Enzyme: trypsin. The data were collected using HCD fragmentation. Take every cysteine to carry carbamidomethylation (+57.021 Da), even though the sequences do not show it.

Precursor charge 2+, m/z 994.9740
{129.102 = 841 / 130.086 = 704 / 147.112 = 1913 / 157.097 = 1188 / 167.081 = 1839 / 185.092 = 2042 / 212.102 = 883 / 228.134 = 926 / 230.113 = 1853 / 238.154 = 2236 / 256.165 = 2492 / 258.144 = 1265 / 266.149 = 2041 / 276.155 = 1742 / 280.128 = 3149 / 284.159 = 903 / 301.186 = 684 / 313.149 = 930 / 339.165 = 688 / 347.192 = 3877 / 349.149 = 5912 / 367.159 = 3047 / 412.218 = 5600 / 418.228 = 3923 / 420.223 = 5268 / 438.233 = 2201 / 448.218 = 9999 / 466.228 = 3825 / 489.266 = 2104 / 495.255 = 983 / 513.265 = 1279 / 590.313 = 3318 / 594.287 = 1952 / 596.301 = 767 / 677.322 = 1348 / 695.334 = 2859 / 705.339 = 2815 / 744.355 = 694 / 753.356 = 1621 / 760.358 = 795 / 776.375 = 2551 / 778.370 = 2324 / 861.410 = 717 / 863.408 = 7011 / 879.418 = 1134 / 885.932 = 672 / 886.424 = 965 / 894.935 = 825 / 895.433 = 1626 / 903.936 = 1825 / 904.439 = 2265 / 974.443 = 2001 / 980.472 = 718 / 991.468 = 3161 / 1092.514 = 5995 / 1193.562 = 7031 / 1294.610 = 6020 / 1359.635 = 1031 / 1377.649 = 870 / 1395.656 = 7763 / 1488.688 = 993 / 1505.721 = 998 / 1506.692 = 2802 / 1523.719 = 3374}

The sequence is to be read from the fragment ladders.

The precursor's neutral mass is 1987.933 Da, given m/z 994.9740 and charge 2+.

y ions: C-terminus first, starting mass water plus a proton (19.018):
y1 147.112: +128.094 = K
y2 276.155: +129.043 = E
y3 347.192: +71.037 = A
y4 418.228: +71.036 = A
y5 489.266: +71.038 = A
y6 590.313: +101.047 = T
y7 705.339: +115.026 = D
y8 776.375: +71.036 = A
y9 863.408: +87.033 = S
y10 991.468: +128.060 = Q
y11 1092.514: +101.046 = T
y12 1193.562: +101.048 = T
y13 1294.610: +101.048 = T
y14 1395.656: +101.046 = T
y15 1523.719: +128.063 = Q
Between the last y ion and the whole peptide (MH+): 465.22 = unidentified residues

In the b series, reading runs from the N-terminus and begins at a proton (1.007):
b? 280.128: +279.121 = unidentified residues
b? 367.159: +87.031 = S
b? 466.228: +99.069 = V
b? 594.287: +128.059 = Q
b? 695.334: +101.047 = T

Together the steps give [279.121 Da]SVQTTTTQSADTAAAEK, with each open stretch written as its mass.

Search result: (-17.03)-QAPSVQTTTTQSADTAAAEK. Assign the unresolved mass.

- (-17.03)-QAP: calculated 279.122, observed 279.121
Total: 1987.933 Da calculated, 1987.933 Da from the precursor.

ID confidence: 99%
Annotated peaks: 147.11: y1 +K, 276.16: y2 +E, 347.19: y3 +A, 418.23: y4 +A, 489.27: y5 +A, 590.31: y6 +T, 705.34: y7 +D, 776.38: y8 +A, 863.41: y9 +S, 991.47: y10 +Q, 1092.51: y11 +T, 1193.56: y12 +T, 1294.61: y13 +T, 1395.66: y14 +T, 1523.72: y15 +Q, 903.94: y18++ +PSV, 280.13: b3 +(-17.03)-QAP, 367.16: b4 +S, 466.23: b5 +V, 594.29: b6 +Q, 695.33: b7 +T, 129.10: y1-H2O, 130.09: y1-NH3, 258.14: y2-H2O, 974.44: y10-NH3, 1377.65: y14-H2O, 1506.69: y15-NH3, 753.36: y15-H2O++, 894.94: y18-H2O++, 349.15: b4-H2O, 448.22: b5-H2O, 677.32: b7-H2O, 778.37: b8-H2O, 879.42: b9-H2O, 980.47: b10-H2O, 339.17: a4, 438.23: a5, 157.10: int PS-CO, 167.08: int PS-H2O, 185.09: int PS, 212.10: int QT-H2O, 228.13: int VQ, 230.11: int QT, 266.15: int PSV-H2O, 284.16: int PSV, 412.22: int PSVQ, 513.27: int PSVQT, 895.43: y18-H2O++ M+1, 904.44: y18++ M+1